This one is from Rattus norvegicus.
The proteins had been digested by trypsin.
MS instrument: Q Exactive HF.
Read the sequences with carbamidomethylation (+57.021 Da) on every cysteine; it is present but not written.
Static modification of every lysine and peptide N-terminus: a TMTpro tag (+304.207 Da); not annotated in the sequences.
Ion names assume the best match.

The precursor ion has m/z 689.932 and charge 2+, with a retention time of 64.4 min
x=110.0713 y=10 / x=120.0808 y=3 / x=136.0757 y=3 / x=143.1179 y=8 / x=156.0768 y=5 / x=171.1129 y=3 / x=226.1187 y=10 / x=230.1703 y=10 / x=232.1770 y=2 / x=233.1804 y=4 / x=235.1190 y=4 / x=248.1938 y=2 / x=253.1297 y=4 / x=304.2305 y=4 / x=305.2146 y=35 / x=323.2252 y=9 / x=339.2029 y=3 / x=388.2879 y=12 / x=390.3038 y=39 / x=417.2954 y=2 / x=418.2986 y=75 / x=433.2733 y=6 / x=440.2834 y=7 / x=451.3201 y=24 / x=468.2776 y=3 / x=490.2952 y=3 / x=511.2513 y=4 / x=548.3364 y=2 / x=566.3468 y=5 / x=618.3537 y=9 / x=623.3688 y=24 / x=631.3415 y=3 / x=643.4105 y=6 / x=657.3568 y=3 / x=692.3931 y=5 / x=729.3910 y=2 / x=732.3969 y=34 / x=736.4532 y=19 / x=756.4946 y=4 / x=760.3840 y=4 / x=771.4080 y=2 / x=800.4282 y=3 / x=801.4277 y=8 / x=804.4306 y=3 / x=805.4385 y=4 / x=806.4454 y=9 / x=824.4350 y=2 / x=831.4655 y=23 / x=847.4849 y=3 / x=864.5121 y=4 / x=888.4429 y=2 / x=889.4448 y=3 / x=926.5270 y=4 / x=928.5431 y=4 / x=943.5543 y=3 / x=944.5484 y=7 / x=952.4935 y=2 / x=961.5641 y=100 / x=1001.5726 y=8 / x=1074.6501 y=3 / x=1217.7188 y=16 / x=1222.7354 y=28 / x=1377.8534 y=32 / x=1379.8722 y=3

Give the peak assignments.
451.3201 (y1), 566.3468 (y2), 623.3688 (y3), 736.4532 (y4), 864.5121 (y5), 961.5641 (y6), 418.2986 (b1), 643.4105 (b3), 756.4946 (b4), 928.5431 (b6), 548.3364 (y2-H2O), 847.4849 (y5-NH3), 943.5543 (y6-H2O), 390.3038 (a1), 143.1179 (int(IG-CO)), 171.1129 (int(IG)), 226.1187 (int(PQ)), 339.2029 (int(PQI)), 511.2513 (int(PQIGD)), 305.2146 (intact tag)

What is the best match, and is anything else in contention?
IPQIGDK 99%